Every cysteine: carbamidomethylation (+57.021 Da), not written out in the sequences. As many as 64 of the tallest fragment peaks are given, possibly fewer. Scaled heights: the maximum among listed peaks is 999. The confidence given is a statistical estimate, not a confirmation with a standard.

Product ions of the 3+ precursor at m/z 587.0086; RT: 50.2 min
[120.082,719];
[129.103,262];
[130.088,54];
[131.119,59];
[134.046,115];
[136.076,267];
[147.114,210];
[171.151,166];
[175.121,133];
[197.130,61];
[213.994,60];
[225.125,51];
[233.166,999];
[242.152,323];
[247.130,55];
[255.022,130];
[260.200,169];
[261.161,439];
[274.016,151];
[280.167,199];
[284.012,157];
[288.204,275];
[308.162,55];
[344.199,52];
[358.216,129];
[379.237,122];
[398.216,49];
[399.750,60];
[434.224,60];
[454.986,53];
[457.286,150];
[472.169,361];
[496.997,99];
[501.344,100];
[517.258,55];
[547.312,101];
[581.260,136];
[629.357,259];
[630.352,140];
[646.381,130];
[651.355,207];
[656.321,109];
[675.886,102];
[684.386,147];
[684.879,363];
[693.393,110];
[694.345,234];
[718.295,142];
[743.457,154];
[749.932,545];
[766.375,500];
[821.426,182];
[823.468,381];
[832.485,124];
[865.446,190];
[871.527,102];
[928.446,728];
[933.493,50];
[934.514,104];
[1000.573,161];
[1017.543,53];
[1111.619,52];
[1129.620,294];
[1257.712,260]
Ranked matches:
* LFIQKEEQ[Deamidated]LQQILK [0.80]
* LFIQKEEQLQ[Deamidated]QILK [0.20]
Same sequence; the site is what is uncertain.
Taxon: Homo sapiens
Assignments (top candidate):
120.082	Imm-F
129.103	y1-H2O
130.088	y1-NH3
147.114	y1
233.166	a2
242.152	int(IQ)
260.200	y2
261.161	b2
501.344	y4
629.357	y10++
684.386	y11-H2O++
684.879	y11-NH3++
693.393	y11++
749.932	y12++
823.468	y13++
871.527	y7
1000.573	y8
1017.543	b8
1111.619	y9-H2O
1129.620	y9
1257.712	y10

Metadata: organism=Homo sapiens. The digest was prepared with trypsin. The spectra were recorded with HCD fragmentation.